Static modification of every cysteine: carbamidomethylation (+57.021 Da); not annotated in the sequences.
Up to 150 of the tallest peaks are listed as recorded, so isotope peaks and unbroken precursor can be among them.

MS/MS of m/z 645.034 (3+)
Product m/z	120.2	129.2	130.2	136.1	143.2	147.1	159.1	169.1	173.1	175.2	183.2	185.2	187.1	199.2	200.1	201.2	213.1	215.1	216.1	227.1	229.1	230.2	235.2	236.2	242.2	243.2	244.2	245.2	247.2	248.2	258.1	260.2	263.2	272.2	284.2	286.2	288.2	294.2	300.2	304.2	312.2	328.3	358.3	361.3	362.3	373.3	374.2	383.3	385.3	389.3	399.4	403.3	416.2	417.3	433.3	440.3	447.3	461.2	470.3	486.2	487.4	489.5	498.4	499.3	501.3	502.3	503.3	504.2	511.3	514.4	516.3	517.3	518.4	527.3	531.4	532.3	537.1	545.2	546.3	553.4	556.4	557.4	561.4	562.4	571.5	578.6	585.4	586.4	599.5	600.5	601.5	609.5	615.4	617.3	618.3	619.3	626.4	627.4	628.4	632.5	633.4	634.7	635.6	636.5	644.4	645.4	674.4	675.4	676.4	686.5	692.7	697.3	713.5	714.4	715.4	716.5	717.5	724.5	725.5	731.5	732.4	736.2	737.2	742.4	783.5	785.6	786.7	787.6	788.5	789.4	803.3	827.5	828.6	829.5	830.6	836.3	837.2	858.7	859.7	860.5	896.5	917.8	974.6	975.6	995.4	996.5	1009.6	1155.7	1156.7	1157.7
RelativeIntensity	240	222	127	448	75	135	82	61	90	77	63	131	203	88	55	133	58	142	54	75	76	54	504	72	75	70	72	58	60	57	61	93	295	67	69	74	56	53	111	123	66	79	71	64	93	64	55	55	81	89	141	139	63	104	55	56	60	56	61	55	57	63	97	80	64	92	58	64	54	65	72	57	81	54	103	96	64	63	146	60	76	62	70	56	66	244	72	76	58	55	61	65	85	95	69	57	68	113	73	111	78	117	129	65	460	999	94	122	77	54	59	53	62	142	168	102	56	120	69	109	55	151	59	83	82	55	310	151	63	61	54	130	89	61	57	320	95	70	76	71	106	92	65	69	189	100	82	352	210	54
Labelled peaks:
* 147.1 = y1
* 260.2 = y2
* 373.3 = y3
* 187.1 = y3^2+
* 502.3 = y4
* 615.4 = y5
* 1155.7 = y10
* 578.6 = y10^2+
* 692.7 = y12^2+
* 736.2 = y13^2+
* 786.7 = y14^2+
* 836.3 = y15^2+
* 917.8 = y16^2+
* 263.2 = b2
* 362.3 = b3
* 129.2 = y1-H2O
* 235.2 = a2
* 136.1 = imm. Y
* 1156.7 = y10 M+1
Peptide: VYVTSDLPSDKLLEIIK - confident
Theoretical neutral mass: 1932.0819 Da; Species: Exaiptasia diaphana; Precursor neutral mass: 1932.080 Da; Order taken from the database: D6-L7, P8-L12

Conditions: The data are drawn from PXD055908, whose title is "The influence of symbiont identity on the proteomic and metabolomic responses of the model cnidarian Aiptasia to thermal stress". Material from Exaiptasia diaphana was analysed. Experimental condition: material: host tissue fraction (symbionts removed). Proteins were proteolysed with trypsin. MS2 spectra: HCD, acquired on Orbitrap Fusion Lumos. Fragment tolerance: 0.5 m/z.